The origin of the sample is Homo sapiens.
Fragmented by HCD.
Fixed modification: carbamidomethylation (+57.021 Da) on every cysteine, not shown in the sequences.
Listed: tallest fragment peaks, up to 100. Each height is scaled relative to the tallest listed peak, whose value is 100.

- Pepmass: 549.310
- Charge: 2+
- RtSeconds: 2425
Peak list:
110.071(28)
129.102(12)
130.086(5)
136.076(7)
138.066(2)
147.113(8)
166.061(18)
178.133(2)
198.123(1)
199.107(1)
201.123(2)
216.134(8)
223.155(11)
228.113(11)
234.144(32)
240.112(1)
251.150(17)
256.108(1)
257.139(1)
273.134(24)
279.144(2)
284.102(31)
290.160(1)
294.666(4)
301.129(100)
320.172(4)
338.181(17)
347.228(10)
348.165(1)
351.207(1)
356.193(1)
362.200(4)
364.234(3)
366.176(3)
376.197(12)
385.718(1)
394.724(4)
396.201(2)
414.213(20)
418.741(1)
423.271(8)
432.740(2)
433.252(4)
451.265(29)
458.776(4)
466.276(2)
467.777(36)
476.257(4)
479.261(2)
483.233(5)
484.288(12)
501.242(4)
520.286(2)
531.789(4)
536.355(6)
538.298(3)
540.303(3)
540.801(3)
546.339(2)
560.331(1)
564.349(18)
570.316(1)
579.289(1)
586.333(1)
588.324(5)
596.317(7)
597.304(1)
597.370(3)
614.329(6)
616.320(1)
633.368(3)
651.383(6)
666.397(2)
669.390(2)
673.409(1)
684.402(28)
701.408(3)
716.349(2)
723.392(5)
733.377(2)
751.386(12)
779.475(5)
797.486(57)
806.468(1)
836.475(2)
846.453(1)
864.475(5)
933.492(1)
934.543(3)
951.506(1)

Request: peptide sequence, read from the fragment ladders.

Neutral precursor mass: 1096.605 Da, from m/z 549.310 at charge 2+.

In the y series, reading runs from the C-terminus and begins at water plus a proton (19.018):
y1 147.113: +128.095 = K
y2 234.144: +87.031 = S
y3 347.228: +113.084 = L/I
y4 484.288: +137.060 = H
y5 597.370: +113.082 = L/I
y6 684.402: +87.032 = S
y7 797.486: +113.084 = L/I
y8 934.543: +137.057 = H
Going from the last y ion to the whole peptide (MH+): 163.07 = Y

b ions: N-terminus first, starting mass one proton (1.007):
b2 301.129: +300.122 = a gap that fits H + Y, or N + W (order open)
b3 414.213: +113.084 = L/I
b4 501.242: +87.029 = S
b5 614.329: +113.087 = L/I
b6 751.386: +137.057 = H
b7 864.475: +113.089 = L/I
b8 951.506: +87.031 = S
Interval from the last b ion to the full peptide (MH+ less H2O): 128.10 = K

The peptide matched here is YHLSIHISK; its mass is calculated as 1096.603 Da. Caveat: nothing in these steps tells L from I.

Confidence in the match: 0.99
Peaks accounted for:
mz,ion
147.113,y1
234.144,y2
347.228,y3
484.288,y4
597.370,y5
684.402,y6
797.486,y7
934.543,y8
467.777,y8++
301.129,b2
414.213,b3
501.242,b4
614.329,b5
751.386,b6
376.197,b6++
864.475,b7
432.740,b7++
951.506,b8
476.257,b8++
129.102,y1-H2O
130.086,y1-NH3
216.134,y2-H2O
466.276,y4-H2O
666.397,y6-H2O
779.475,y7-H2O
396.201,b3-H2O
483.233,b4-H2O
596.317,b5-H2O
733.377,b6-H2O
846.453,b7-H2O
933.492,b8-H2O
273.134,a2
586.333,a5
723.392,a6
836.475,a7
540.303,precursor-H2O++
201.123,internal-LS
223.155,internal-HL-CO
251.150,internal-HL
320.172,internal-HLS-H2O
338.181,internal-HLS
364.234,internal-IHI
451.265,internal-HLSI
110.071,imm H
136.076,imm Y
540.801,precursor-H2O++ iso1